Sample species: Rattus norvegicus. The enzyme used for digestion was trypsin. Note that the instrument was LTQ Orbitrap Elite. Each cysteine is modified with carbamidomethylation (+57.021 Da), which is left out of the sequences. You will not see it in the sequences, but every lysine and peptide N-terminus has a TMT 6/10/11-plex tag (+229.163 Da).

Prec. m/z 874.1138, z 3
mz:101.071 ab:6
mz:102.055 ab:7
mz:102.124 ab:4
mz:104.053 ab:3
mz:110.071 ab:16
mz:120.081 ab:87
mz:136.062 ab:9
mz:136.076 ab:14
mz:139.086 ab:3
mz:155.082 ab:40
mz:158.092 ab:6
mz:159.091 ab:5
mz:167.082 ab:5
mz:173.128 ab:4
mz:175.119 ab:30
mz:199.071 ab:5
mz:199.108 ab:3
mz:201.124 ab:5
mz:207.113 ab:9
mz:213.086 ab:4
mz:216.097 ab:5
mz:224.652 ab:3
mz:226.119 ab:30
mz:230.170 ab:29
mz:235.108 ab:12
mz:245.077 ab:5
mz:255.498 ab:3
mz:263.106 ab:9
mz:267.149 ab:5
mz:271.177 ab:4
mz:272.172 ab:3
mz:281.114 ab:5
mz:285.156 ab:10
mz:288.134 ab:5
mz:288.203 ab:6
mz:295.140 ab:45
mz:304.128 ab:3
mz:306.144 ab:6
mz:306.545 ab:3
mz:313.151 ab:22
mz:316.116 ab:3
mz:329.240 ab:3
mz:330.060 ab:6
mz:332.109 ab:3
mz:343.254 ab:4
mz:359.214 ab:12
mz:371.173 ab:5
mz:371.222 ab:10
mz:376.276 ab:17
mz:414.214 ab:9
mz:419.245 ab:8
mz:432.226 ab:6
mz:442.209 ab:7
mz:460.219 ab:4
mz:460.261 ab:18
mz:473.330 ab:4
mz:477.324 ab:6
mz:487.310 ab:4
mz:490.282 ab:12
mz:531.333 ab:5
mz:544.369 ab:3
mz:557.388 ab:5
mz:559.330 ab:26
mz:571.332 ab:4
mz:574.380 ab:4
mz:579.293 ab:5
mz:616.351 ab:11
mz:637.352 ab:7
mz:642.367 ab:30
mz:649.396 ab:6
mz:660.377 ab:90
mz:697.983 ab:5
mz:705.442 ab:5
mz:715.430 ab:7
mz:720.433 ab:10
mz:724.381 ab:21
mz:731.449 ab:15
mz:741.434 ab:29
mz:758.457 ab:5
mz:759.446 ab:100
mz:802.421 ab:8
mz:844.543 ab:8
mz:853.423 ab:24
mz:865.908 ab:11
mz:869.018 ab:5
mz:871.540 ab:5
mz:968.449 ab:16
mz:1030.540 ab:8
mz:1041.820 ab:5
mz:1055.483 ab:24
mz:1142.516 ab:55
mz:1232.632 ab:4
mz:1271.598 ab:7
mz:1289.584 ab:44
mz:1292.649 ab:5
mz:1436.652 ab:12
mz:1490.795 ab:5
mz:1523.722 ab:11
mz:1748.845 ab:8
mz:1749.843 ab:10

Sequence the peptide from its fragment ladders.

Precursor (3+) at m/z 874.1138: neutral mass 2619.320 Da.

y-ion ladder, read starting at the C-terminus, from H2O plus a proton (19.018):
y1 175.119: +156.101 = R
y2 288.203: +113.084 = L/I
y3 419.245: +131.042 = M
y4 490.282: +71.037 = A
y5 637.352: +147.070 = F
y6 724.381: +87.029 = S
y7 853.423: +129.042 = E
y8 968.449: +115.026 = D
y9 1055.483: +87.034 = S
y10 1142.516: +87.033 = S
y11 1289.584: +147.068 = F
y12 1436.652: +147.068 = F
Beyond the last y ion, up to the whole peptide (MH+): 1183.67 = a gap (residues unknown)

b ladder, read from the N-terminal end, beginning with a proton (1.007):
b1 359.214: +358.207 = E with the terminal +229.16
b2 460.261: +101.047 = T
b3 559.330: +99.069 = V
b4 660.377: +101.047 = T
b5 759.446: +99.069 = V

From b 759.446, y 1436.652 and the neutral mass: 425.24 = a gap (residues unknown)

Reading, N- to C-terminus: ETVTV(425.24 Da)FFSSDESFAMLR (unresolved stretches are given as masses). Leu and Ile weigh the same, so both are written L.

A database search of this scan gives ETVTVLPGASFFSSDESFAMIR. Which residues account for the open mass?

LPGAS weighs 425.227, for the gap of 425.24.
The whole peptide comes to 2619.309 Da, against 2619.320 measured.

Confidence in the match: 0.99
Peak assignments:
immonium E: 102.06
immonium M: 104.05
immonium F: 120.08
int PG: 155.08
y1-NH3: 158.09
int TV-CO: 173.13
y1: 175.12
int TV: 201.12
int SF-CO: 207.11
int GAS: 216.10
int PGA: 226.12
whole tag: 230.17
int SF: 235.11
int DE: 245.08
y2-NH3: 271.18
int ASF-H2O: 288.13
y2: 288.20
int ASF: 306.14
int PGAS: 313.15
int SDE: 332.11
b1: 359.21
y3: 419.25
int PGASF: 460.22
b2: 460.26
y4: 490.28
a3: 531.33
b3: 559.33
y5: 637.35
b4-H2O: 642.37
b4: 660.38
y6: 724.38
a5: 731.45
b5-H2O: 741.43
b5: 759.45
y7: 853.42
y8: 968.45
y9: 1055.48
y10: 1142.52
y11: 1289.58
y12: 1436.65